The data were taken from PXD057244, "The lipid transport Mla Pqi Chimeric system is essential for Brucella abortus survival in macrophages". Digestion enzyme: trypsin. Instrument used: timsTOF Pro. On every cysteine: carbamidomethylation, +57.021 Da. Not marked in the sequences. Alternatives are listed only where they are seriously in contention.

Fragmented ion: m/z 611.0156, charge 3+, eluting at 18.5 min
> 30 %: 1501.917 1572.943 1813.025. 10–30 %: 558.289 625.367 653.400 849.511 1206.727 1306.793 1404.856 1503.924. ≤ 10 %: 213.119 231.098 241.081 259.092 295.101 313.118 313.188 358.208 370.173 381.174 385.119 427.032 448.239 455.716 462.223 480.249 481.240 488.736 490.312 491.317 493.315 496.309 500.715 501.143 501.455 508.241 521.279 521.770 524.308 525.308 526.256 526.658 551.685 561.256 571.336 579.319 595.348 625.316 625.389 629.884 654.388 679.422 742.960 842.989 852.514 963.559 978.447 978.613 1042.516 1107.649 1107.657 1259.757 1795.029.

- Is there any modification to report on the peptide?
  No, none to report.

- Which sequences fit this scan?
  1) EEAPVVVEKPKPAVNPK (almost certain, 99%)

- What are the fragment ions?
  358.208: y3+; 625.367: y6+; 313.188: y6++; 978.613: y9+; 1107.649: y10+; 1206.727: y11+; 653.400: y12++; 1404.856: y13+; 1501.917: y14+; 1572.943: y15+; 259.092: b2+; 526.256: b5+; 625.316: b6+; 595.348: y11-NH3++; 742.960: y14-NH3++; 842.989: y16-NH3++; 241.081: b2-H2O+; 508.241: b5-H2O+; 231.098: a2+; 493.315: internal-PKPAV; 524.308: internal-PVVVE

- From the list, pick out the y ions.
  y3, y6, y9, y10, y11, y12, y13, y14 and y15.

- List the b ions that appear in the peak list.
  b2, b5 and b6.